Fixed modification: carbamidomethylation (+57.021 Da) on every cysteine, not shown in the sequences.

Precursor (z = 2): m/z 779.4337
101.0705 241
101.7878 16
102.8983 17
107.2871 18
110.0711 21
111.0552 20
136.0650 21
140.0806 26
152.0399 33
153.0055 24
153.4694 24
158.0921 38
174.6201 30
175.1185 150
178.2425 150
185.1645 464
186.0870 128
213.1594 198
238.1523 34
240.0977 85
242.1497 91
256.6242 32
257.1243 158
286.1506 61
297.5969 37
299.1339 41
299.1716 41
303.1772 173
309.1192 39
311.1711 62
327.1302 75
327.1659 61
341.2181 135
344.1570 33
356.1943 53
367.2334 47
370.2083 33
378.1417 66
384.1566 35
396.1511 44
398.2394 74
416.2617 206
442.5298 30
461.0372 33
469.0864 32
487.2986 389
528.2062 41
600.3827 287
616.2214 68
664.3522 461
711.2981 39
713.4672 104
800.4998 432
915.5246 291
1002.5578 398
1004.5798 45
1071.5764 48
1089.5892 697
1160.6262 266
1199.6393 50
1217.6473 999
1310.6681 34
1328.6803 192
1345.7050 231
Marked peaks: 175.1185 (y1+); 303.1772 (y2+); 416.2617 (y3+); 487.2986 (y4+); 600.3827 (y5+); 713.4672 (y6+); 800.4998 (y7+); 915.5246 (y8+); 1002.5578 (y9+); 1089.5892 (y10+); 1160.6262 (y11+); 1217.6473 (y12+); 1345.7050 (y13+); 213.1594 (b2+); 341.2181 (b3+); 398.2394 (b4+); 1071.5764 (b11+); 158.0921 (y1-NH3+); 286.1506 (y2-NH3+); 1199.6393 (y12-H2O+); 1328.6803 (y13-NH3+); 664.3522 (y13-H2O++); 185.1645 (a2+); 186.0870 (internal QG); 242.1497 (internal IQ); 257.1243 (internal QGA); 299.1716 (internal IQG); 344.1570 (internal QGAS); 370.2083 (internal IQGA); 101.0705 (imm. Q)
Top candidate: VIQGASSDSLLAIQR
ID confidence: 0.99
Modified residues: none
Molecular formula: C66H116N20O23
Theoretical neutral mass: 1556.8522 Da
Precursor neutral mass: 1556.853 Da

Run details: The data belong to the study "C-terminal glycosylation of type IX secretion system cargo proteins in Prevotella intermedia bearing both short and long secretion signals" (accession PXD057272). Species of origin: Prevotella intermedia ATCC 25611 = DSM 20706. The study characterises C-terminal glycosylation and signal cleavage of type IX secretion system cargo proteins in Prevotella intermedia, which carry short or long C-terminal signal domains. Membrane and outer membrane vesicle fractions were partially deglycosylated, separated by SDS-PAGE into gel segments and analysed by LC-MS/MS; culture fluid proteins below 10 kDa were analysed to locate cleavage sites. Recorded for this sample: strain: ATCC 25611; medium: brain-heart infusion and tryptic soy broth with hemin, vitamin K and cysteine; time: 24 h growth. Proteins were proteolysed with trypsin. The mass spectrometer was Orbitrap Fusion Lumos.